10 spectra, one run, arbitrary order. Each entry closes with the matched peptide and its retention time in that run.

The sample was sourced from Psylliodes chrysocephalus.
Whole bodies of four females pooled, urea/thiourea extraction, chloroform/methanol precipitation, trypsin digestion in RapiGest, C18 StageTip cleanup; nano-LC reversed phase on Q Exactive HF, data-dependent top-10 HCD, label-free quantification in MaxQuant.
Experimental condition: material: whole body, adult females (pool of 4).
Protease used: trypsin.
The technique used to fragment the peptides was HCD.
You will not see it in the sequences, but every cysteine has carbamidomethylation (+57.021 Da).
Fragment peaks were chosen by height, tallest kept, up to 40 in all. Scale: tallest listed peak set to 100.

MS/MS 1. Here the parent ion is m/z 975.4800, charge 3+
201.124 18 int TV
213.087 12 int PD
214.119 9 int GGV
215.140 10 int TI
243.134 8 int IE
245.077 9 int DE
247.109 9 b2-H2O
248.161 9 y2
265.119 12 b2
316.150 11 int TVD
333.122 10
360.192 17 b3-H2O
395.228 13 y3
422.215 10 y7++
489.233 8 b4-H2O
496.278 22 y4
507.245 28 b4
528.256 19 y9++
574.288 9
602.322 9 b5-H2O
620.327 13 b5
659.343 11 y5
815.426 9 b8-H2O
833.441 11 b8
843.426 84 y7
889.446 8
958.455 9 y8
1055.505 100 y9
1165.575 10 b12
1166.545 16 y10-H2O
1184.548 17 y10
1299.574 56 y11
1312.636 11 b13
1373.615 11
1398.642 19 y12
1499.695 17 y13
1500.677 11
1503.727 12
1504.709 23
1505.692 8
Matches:
1. YTIEIGGVSSTGFLTVDEPDPSYTFTK (highly likely, 90%)
Retention time: 79.0 min

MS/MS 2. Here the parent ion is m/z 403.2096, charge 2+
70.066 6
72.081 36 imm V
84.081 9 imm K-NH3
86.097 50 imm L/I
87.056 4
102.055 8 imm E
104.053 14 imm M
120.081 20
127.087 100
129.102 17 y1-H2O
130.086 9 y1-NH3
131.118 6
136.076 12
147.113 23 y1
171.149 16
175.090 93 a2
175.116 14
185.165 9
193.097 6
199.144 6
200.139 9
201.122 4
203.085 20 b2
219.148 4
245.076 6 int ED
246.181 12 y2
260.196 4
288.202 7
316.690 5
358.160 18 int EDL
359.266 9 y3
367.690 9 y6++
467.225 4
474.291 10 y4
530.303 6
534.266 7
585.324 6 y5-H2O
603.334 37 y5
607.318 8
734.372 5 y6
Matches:
1. AMEDLVK (almost certain, 99%)
Retention time: 23.4 min

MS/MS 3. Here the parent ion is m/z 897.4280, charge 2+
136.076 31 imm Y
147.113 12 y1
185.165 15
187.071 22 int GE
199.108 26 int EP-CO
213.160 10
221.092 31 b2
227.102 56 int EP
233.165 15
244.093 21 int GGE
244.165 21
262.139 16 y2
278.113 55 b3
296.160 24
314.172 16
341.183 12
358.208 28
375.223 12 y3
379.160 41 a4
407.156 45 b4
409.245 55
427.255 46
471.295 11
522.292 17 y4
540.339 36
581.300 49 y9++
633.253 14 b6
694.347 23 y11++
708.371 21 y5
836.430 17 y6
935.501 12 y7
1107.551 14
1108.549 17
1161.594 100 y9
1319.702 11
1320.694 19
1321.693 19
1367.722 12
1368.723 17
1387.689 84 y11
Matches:
1. YGGEPEPEVQWFLDK (highly likely, 90%)
Retention time: 64.5 min

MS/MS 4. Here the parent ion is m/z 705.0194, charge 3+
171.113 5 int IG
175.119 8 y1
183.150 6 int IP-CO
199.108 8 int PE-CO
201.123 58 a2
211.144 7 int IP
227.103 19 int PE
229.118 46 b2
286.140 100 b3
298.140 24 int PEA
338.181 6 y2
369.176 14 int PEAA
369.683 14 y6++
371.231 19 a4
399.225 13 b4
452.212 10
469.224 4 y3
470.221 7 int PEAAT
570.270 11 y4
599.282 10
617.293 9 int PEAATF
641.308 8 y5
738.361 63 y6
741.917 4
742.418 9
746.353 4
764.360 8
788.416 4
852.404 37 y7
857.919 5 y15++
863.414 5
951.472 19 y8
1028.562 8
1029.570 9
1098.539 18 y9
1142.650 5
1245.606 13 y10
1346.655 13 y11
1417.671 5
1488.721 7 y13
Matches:
1. DIGIPEAATFFVNPATMYR (almost certain, 99%)
Retention time: 85.4 min

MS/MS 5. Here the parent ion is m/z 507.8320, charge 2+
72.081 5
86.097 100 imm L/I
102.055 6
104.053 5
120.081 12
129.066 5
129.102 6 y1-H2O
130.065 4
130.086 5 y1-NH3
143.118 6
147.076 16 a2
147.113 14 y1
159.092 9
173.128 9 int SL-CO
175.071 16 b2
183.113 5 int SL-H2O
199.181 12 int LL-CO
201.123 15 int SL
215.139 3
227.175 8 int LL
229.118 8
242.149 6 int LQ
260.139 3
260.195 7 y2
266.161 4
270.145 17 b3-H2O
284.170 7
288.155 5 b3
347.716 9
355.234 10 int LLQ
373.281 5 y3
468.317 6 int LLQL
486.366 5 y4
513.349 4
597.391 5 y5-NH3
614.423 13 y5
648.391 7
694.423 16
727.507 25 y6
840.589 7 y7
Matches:
1. SSLLQLLLK (almost certain, 99%)
Retention time: 71.5 min

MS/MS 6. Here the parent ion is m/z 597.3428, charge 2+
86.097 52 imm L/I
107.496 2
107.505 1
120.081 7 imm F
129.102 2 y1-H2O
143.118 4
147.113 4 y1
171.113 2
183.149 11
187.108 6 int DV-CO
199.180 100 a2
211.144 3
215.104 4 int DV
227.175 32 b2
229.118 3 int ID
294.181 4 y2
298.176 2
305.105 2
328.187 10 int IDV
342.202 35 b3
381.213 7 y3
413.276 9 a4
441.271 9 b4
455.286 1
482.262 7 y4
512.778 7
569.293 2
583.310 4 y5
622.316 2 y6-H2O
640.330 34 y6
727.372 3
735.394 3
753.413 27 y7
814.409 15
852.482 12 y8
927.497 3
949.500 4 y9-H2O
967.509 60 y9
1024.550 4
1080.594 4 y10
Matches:
1. LIDVLGTTSFK (almost certain, 99%)
Likely also present: VAPISFLYER (2+, m/z 597.83): 171.113 [b2], 727.372 [y5], 814.409 [y6], 927.497 [y7], 1024.550 [y8]
Retention time: 54.1 min

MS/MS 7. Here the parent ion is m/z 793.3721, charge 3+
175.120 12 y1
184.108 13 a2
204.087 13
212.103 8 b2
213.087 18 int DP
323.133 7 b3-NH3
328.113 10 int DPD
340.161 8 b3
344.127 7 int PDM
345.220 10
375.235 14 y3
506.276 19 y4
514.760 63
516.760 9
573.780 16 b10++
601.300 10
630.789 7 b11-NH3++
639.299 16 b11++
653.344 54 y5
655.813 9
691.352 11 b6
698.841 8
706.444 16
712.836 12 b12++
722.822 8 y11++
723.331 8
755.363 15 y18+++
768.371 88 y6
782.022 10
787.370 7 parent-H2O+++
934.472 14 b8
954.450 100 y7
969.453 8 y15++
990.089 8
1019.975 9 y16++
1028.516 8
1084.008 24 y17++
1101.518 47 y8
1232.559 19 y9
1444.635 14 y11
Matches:
1. NPQTHLKDPDMFWDFMSLR (almost certain, 99%)
Retention time: 64.1 min

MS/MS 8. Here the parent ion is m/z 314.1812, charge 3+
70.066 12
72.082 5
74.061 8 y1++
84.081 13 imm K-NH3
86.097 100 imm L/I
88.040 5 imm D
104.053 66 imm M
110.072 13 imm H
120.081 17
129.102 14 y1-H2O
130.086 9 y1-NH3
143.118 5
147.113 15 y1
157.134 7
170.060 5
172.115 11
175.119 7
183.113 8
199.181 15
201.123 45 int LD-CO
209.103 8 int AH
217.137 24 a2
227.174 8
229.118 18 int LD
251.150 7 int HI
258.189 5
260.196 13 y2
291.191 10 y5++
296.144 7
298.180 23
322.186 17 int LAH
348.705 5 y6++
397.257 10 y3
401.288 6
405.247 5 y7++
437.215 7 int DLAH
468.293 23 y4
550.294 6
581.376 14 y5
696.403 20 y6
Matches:
1. MLDLAHIK (almost certain, 99%)
Retention time: 29.8 min

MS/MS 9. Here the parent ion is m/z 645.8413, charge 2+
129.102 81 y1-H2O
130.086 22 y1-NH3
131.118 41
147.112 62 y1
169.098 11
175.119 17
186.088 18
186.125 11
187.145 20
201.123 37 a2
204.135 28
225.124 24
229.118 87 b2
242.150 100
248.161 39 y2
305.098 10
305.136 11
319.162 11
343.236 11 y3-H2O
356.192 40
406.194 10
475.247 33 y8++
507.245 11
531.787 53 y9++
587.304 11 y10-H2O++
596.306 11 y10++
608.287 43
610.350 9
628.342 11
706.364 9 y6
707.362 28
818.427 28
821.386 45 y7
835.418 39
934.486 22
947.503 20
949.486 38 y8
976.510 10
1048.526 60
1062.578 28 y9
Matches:
1. VEIKDESEITK (almost certain, 99%)
Retention time: 18.3 min

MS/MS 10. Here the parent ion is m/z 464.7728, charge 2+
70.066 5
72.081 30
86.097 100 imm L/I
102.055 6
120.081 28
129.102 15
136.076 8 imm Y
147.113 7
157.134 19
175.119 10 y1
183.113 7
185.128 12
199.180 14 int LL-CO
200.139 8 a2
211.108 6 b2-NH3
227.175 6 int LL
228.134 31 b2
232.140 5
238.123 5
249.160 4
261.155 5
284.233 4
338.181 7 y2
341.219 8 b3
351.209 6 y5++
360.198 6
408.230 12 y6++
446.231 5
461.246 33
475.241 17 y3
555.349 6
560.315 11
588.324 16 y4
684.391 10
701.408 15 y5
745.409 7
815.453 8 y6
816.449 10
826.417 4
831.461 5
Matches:
1. INLLHYR (almost certain, 99%)
Retention time: 25.8 min